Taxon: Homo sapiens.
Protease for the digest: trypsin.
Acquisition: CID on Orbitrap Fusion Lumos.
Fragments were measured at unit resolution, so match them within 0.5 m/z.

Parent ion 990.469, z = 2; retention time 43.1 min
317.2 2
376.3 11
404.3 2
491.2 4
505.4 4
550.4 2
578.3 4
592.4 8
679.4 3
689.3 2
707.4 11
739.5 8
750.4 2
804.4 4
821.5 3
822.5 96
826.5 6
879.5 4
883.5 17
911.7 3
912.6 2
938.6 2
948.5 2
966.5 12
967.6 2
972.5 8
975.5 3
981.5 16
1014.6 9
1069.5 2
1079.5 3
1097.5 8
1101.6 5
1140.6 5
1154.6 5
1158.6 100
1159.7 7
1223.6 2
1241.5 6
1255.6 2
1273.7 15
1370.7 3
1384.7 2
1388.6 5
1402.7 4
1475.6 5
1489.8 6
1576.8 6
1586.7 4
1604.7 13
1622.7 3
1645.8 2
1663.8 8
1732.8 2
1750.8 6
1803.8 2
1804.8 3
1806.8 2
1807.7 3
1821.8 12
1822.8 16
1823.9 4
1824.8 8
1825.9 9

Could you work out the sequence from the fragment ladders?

For precursor m/z 990.469 and charge 2+: neutral mass 1978.923 Da.

y series from the C-terminal end, starting value H2O + H+ (19.018):
y2 505.4: +486.4 = a gap consistent with E + K(+229.16)
y3 592.4: +87.0 = S
y4 739.5: +147.1 = F
y5 826.5: +87.0 = S
y6 883.5: +57.0 = G
y7 1014.6: +131.1 = M
y8 1101.6: +87.0 = S
y9 1158.6: +57.0 = G
y10 1273.7: +115.1 = D
y11 1402.7: +129.0 = E
y12 1489.8: +87.1 = S
y14 1663.8: +174.0 = a mass that would fit S + S
The gap from the last y ion to the whole peptide (MH+) is 316.1, which corresponds to S with the terminal +229.16

b fragments, read from the N-terminus, starting with one proton (1.007):
b1 317.2: +316.2 = S with the terminal +229.16
b2 404.3: +87.1 = S
b3 491.2: +86.9 = S
b4 578.3: +87.1 = S
b5 707.4: +129.1 = E
b6 822.5: +115.1 = D
b7 879.5: +57.0 = G
b8 966.5: +87.0 = S
b9 1097.5: +131.0 = M
b10 1154.6: +57.1 = G
b11 1241.5: +86.9 = S
b12 1388.6: +147.1 = F
b13 1475.6: +87.0 = S
b14 1604.7: +129.1 = E
Spacing between the final b ion and MH+ minus water: 357.2 = K(+229.16)

Calculated mass 1978.920 Da; matched peptide [TMT6plex]-SSSSEDGSMGSFSEK[TMT6plex].

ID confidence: 0.99
Annotation:
b(1)	317.2
y(1) or a(2)	376.3
b(2)	404.3
b(3)	491.2
y(2)	505.4
a(4)	550.4
b(4)	578.3
y(3)	592.4
a(5)	679.4
b(5)-H2O	689.3
b(5)	707.4
y(4)	739.5
b(6)-H2O	804.4
b(6)	822.5
y(5)	826.5
b(7)	879.5
y(6)	883.5
b(8)-H2O	948.5
b(8)	966.5
b(8)+i	967.6
precursor-H2O^2	981.5
y(7)	1014.6
b(9)-H2O	1079.5
b(9)	1097.5
y(8)	1101.6
y(9)-H2O	1140.6
b(10)	1154.6
y(9)	1158.6
y(9)+i	1159.7
b(11)-H2O	1223.6
b(11)	1241.5
y(10)-H2O	1255.6
y(10)	1273.7
b(12)-H2O	1370.7
y(11)-H2O	1384.7
b(12)	1388.6
y(11)	1402.7
b(13)	1475.6
y(12)	1489.8
b(14)-H2O	1586.7
b(14)	1604.7
y(14)-H2O	1645.8
y(14)	1663.8